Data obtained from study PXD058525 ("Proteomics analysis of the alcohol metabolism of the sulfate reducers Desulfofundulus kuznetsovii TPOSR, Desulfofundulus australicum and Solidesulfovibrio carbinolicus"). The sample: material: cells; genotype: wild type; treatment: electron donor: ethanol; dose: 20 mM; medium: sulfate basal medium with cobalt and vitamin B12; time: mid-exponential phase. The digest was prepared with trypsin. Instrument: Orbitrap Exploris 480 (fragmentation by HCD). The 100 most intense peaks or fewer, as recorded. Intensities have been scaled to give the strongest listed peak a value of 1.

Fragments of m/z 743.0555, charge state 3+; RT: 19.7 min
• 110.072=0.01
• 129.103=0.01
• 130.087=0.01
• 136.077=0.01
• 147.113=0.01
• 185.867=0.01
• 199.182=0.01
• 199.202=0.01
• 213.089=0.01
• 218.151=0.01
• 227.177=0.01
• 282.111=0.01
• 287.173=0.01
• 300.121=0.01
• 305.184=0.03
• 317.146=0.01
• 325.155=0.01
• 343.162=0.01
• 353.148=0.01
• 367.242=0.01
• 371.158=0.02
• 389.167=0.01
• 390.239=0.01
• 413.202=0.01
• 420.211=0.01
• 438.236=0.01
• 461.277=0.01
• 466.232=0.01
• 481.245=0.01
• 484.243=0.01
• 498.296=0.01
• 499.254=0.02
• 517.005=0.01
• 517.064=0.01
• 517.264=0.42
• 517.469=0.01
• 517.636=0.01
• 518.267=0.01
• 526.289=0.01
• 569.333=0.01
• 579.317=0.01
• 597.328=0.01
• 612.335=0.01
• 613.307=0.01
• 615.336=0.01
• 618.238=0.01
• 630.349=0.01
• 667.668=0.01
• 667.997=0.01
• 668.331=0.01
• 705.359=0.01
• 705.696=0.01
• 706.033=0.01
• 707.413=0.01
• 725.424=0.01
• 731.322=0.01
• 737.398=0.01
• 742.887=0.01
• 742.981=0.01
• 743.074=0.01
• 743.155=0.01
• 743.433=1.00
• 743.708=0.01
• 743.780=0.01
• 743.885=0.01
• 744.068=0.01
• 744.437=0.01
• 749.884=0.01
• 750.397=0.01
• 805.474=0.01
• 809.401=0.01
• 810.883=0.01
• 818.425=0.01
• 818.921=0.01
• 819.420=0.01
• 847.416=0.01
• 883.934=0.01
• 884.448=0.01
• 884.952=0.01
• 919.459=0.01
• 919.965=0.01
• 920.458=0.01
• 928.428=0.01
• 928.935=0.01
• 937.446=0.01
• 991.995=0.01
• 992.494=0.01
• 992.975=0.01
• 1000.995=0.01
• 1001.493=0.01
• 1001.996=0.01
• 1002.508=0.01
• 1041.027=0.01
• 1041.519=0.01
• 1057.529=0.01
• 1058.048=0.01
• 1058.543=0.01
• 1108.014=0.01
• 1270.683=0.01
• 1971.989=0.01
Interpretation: ILYAMHDLSNTYNRPYKK
ID confidence: low
Neutral mass: 2226.145 Da
Matched peaks: 199.182 [a2]; 1001.493 [y16++ iso1]; 227.177 [b2]; 1000.995 [y16++]; 818.921 [y13++ iso1]; 1001.996 [y16++ iso2]; 919.459 [y15++]; 526.289 [y8-H2O++]; 818.425 [y13++]; 147.113 [y1]; 919.965 [y15++ iso1]; 883.934 [y14++]; 129.103 [y1-H2O]; 136.077 [immonium Y]; 705.696 [y17+++ iso1]; 749.884 [y12++]; 1057.529 [y17++]; 992.494 [y16-H2O++ iso1]; 705.359 [y17+++]; 130.087 [y1-NH3]; 110.072 [immonium H]; 706.033 [y17+++ iso2]; 819.420 [y13++ iso2]; 991.995 [y16-H2O++]; 390.239 [b3]; 613.307 [y15+++]; 805.474 [y6]; 809.401 [y13-H2O++]; 1041.027 [b17++]; 461.277 [b4]